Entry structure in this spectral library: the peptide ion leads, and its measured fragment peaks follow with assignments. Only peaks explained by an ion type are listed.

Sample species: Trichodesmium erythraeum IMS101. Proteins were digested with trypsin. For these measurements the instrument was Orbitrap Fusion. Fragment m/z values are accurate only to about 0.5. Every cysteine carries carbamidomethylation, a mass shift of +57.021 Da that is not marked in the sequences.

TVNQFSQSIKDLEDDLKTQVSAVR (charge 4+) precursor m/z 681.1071
1) 173.2|94 (a(2)+ or y(3)++)
2) 175.2|10 (y(1)+)
3) 201.2|19 (b(2)+)
4) 345.3|7 (y(3)+)
5) 432.4|23 (y(4)+)
6) 433.4|6 (y(4)+ iso1)
7) 444.8|11 (y(8)++)
8) 501.4|11 (y(9)++)
9) 531.4|18 (y(5)+)
10) 532.4|6 (y(5)+ iso1)
11) 659.4|25 (y(6)+)
12) 660.4|10 (y(6)+ iso1)
13) 742.5|6 (y(7)-H2O+)
14) 760.5|100 (y(7)+)
15) 859.4|15 (y(15)++)
16) 888.5|20 (y(8)+)
17) 889.5|11 (y(8)+ iso1)
18) 959.5|11 (y(17)++)
19) 1001.6|9 (y(9)+)
20) 1002.6|5 (y(9)+ iso1)
21) 1067.0|15 (y(19)++)
22) 1140.5|13 (y(20)++)
23) 1231.6|8 (b(11)-NH3+ or y(11)+)
24) 1360.6|5 (y(12)+)
Confidence: 99%

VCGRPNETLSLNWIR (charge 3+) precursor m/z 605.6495
1) 175.1|19 (y(1)+)
2) 588.3|43 (y(4)+)
3) 589.3|17 (y(4)+ iso1)
4) 701.4|16 (y(5)+)
5) 769.4|13 (y(13)-H2O++)
6) 778.9|68 (y(13)++)
7) 788.4|75 (y(6)+)
8) 789.4|35 (y(6)+ iso1)
9) 813.4|16 (b(7)+)
10) 849.4|19 (y(14)-H2O++)
11) 858.9|100 (y(14)++)
12) 896.4|16 (b(8)-H2O+)
13) 901.5|23 (y(7)+)
14) 914.4|20 (b(8)+)
15) 1342.6|13 (y(11)+)
Confidence: 99%

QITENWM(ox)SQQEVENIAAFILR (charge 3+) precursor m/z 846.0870
1) 175.1|23 (y(1)+)
2) 242.2|22 (b(2)+)
3) 288.1|15 (y(2)+)
4) 326.2|15 (b(3)-NH3+)
5) 402.2|14 (y(7)++)
6) 472.2|14 (b(4)+)
7) 568.2|14 (b(5)-H2O+)
8) 569.2|15 (b(5)-NH3+)
9) 619.4|40 (y(5)+)
10) 620.2|14 (y(5)+ iso1)
11) 690.4|100 (y(6)+)
12) 691.4|55 (y(6)+ iso1)
13) 696.5|15 (b(11)++)
14) 754.4|20 (b(6)-H2O+)
15) 755.3|32 (b(6)-NH3+)
16) 772.4|16 (b(6)+)
17) 803.5|25 (y(7)+)
18) 917.5|44 (y(8)+)
19) 918.6|31 (y(8)+ iso1)
20) 1046.6|77 (y(9)+)
21) 1047.5|50 (y(9)+ iso1)
22) 1145.7|34 (y(10)+)
23) 1146.6|29 (y(10)+ iso1)
Confidence: 99%

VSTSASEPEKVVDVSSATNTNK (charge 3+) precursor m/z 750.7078
1) 129.1|43 (y(1)-H2O+)
2) 159.1|40 (a(2)+)
3) 261.2|33 (y(2)+)
4) 270.1|46 (b(3)-H2O+)
5) 362.1|41 (y(3)+)
6) 375.2|36 (b(4)+)
7) 476.3|37 (y(4)+)
8) 577.3|33 (y(5)+)
9) 681.9|54 (y(13)++)
10) 735.4|55 (y(7)+)
11) 794.9|56 (y(15)++)
12) 822.5|100 (y(8)+)
13) 823.4|34 (y(8)+ iso1)
14) 938.4|37 (y(18)++)
15) 1032.5|45 (y(20)++)
16) 1036.5|65 (y(10)+)
17) 1115.6|60 (b(11)+)
18) 1135.5|79 (y(11)+)
19) 1136.6|60 (y(11)+ iso1)
Confidence: 99%